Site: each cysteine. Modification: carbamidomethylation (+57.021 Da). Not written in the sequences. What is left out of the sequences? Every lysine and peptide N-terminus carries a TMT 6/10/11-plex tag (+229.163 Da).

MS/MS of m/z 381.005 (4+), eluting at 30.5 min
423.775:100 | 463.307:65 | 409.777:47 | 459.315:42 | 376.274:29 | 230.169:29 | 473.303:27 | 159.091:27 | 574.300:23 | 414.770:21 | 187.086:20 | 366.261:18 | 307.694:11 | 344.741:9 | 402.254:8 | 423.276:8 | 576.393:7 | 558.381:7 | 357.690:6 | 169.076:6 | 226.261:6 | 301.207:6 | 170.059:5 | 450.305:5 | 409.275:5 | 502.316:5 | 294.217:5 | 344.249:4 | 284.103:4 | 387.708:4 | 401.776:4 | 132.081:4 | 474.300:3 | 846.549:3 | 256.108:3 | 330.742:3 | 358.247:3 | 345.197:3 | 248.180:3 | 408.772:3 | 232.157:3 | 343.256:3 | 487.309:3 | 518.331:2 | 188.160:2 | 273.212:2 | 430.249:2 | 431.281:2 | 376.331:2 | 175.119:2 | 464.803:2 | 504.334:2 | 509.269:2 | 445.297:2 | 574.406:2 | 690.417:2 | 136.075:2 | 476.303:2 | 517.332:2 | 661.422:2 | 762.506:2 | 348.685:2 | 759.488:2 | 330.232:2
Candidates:
- KTASVLSK | 0.99
Mods: only the fixed ones
Chemical formula: C60[13C]12H128N13[15N]3O18
Calculated monoisotopic mass: 1519.9906 Da
Explained intensity: 48%
Bonds covered: 6 of 7
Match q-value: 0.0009
Taxon: Homo sapiens
Measured neutral mass: 1519.991 Da
Residues whose order the peaks leave open: A3-S4
Interpreted peaks: 230.17 [intact tag], 232.16 [y2++], 294.22 [b1++], 344.74 [b2++], 376.27 [y1], 414.77 [b4-H2O++], 423.78 [b4++], 445.30 [y2-H2O], 463.31 [y2], 464.80 [b5-NH3++], 473.30 [b5++], 558.38 [y3-H2O], 576.39 [y3], 846.55 [b4]

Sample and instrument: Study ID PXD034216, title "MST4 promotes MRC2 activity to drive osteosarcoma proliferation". The sample analysed here came from Homo sapiens. Sample details: strain: SaOS-2; material: osteosarcoma cells; tmt mix: MST4 overexpression and empty vector control, three replicates each. Proteolysis was carried out with trypsin. Setup: Orbitrap Fusion, HCD.